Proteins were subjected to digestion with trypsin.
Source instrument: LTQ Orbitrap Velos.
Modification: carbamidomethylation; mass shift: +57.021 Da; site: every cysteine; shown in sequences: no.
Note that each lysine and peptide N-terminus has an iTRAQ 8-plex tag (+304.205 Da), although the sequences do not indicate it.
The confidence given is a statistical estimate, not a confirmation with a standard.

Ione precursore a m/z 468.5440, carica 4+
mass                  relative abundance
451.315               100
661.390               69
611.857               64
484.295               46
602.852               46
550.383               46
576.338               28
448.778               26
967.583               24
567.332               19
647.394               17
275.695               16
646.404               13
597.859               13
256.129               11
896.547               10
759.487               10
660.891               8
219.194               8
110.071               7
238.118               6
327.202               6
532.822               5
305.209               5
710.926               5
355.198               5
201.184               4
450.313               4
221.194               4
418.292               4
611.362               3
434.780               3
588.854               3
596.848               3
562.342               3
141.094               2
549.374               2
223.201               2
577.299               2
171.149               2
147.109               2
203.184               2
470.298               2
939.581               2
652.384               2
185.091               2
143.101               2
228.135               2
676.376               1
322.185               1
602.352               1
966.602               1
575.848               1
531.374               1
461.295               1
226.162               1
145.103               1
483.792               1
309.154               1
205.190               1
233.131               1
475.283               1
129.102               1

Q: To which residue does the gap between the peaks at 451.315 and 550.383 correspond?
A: A difference of 99.068 is observed; it matches valine (V), residue mass 99.068.

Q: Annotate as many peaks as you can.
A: 451.315 = y1 +K, 226.162 = y1^2, 550.383 = y2 +V, 275.695 = y2^2, 418.292 = b1 +L, 531.374 = b2 +I, 646.404 = b3 +D, 759.487 = b4 +L, 896.547 = b5 +H, 448.778 = b5^2, 967.583 = b6 +A, 484.295 = b6^2, 532.822 = b7^2 +P, 576.338 = b8^2 +S, 611.857 = b9^2 +A, 661.390 = b10^2 +V, 710.926 = b11^2 +V, 567.332 = b8-H2O^2, 602.852 = b9-H2O^2, 652.384 = b10-H2O^2, 185.091 = int PS, 238.118 = int APS-H2O, 256.129 = int APS, 322.185 = int LHA, 355.198 = int PSAV, 110.071 = imm(H), 305.209 = intact tag

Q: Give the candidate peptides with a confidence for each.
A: LIDLHAPSAVVK
Estimated confidence: 0.99

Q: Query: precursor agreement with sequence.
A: The m/z should be 468.5448 in theory, so the error is -1.7 ppm.

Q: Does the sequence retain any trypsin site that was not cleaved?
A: None were missed.